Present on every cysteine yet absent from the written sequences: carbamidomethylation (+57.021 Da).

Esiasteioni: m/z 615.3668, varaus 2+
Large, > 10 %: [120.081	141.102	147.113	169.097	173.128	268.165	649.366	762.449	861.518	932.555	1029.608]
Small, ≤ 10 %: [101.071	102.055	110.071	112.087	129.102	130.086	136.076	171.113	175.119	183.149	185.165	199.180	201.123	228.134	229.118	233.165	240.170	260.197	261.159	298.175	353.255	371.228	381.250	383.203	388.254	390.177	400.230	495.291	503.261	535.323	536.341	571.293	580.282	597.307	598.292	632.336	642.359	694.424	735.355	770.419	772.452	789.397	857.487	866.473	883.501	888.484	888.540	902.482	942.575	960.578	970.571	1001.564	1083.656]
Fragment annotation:
147.11 → y1 +K
260.20 → y2 +L
388.25 → y3 +Q
535.32 → y4 +F
649.37 → y5 +N
762.45 → y6 +L
861.52 → y7 +V
932.56 → y8 +A
1029.61 → y9 +P
201.12 → b2 +SL
298.18 → b3 +P
129.10 → y1-H2O
130.09 → y1-NH3
371.23 → y3-NH3
632.34 → y5-NH3
173.13 → a2
141.10 → internal-PA-CO
169.10 → internal-PA
171.11 → internal-AV
228.13 → internal-LN
268.17 → internal-PAV
381.25 → internal-LPAV
390.18 → internal-NFQ
495.29 → internal-PAVLN
503.26 → internal-LNFQ
642.36 → internal-PAVLNF
101.07 → imm Q
120.08 → imm F
Suggested sequence: SLPAVLNFQLK (confidence 99%)
Elemental formula: C58H96N14O15
Matched intensity: 79%
Cleavages seen: 9 of 10
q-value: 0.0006
Order taken from the database: S1-L2

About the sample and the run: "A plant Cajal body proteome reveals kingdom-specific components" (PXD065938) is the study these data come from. The specimen is from Nicotiana benthamiana. Formaldehyde-fixed leaves; FANS then FAPS of CoilinA-GFP particles, ultracentrifugation; or TurboID biotin labelling with streptavidin enrichment. SDS-PAGE in-gel digestion, C18 StageTips; nanoLC-MS/MS on Exploris 480 (top20 HCD) or Q Exactive HF (top7). The proteins underwent trypsin digestion. Multiply charged fragments may be listed at their singly charged m/z, since the data were charge-deconvoluted.